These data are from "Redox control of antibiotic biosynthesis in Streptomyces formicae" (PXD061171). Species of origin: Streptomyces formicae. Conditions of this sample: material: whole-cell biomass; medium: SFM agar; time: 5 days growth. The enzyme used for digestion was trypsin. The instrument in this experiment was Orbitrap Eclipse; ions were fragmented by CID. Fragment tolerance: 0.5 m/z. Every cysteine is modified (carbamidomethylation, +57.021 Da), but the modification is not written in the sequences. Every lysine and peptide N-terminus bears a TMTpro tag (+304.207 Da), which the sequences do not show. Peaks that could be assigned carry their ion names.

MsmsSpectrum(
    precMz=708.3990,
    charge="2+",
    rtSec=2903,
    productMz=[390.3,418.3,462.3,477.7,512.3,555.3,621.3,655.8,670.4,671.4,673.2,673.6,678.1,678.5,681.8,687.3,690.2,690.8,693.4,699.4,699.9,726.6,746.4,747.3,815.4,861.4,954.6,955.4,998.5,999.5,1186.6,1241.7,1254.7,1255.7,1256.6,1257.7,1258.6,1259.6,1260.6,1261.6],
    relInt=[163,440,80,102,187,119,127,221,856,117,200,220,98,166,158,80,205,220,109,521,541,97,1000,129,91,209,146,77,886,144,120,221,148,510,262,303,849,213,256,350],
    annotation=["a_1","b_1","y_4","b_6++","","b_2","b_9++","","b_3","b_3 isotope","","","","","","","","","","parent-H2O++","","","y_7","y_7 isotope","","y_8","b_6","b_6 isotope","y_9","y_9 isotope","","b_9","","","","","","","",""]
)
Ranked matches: {"IHDANVSLSR": "near certain"}
Calculated mass: 1414.7853 Da
Error: -1.3 ppm
Share of listed intensity explained: 49%
Backbone bonds with an ion: 5 of 9
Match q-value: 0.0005
Protein: GDP-mannose 6-dehydrogenase (KY5_0166c, A0A291Q116)
Taxon: Streptomyces formicae
Observed mass: 1414.783 Da